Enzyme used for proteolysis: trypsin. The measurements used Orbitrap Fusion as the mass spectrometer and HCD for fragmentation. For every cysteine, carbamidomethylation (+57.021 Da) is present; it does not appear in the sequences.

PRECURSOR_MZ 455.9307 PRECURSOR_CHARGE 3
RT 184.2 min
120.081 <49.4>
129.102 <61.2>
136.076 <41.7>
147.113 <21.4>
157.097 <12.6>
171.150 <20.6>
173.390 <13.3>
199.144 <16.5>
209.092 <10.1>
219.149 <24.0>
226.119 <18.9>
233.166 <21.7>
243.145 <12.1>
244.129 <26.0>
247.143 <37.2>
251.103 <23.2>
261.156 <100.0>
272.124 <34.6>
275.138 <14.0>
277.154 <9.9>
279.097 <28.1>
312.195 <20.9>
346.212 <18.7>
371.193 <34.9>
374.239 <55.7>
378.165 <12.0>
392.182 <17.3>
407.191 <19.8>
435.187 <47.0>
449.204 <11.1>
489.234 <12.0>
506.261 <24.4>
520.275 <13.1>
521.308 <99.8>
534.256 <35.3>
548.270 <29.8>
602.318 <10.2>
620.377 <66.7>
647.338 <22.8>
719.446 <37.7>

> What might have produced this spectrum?
VGVDYIVVFLNK (high)

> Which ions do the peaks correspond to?
imm(F) 120.081, a2 129.102, imm(Y) 136.076, y1 147.113, b2 157.097, int VV-CO 171.150, int VV 199.144, int VF-CO 219.149, y2-H2O 243.145, y2-NH3 244.129, int VF 247.143, int DY-CO 251.103, y2 261.156, int GVD 272.124, int YI 277.154, int DY 279.097, int VVF 346.212, b4 371.193, y3 374.239, int VDY 378.165, int DYI 392.182, int GVDY 435.187, a5 506.261, y4 521.308, b5 534.256, y5 620.377, b6 647.338, y6 719.446

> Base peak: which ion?
Ion y2 is the peak at m/z 261.156: the last 2 residues (NK), charge 1+.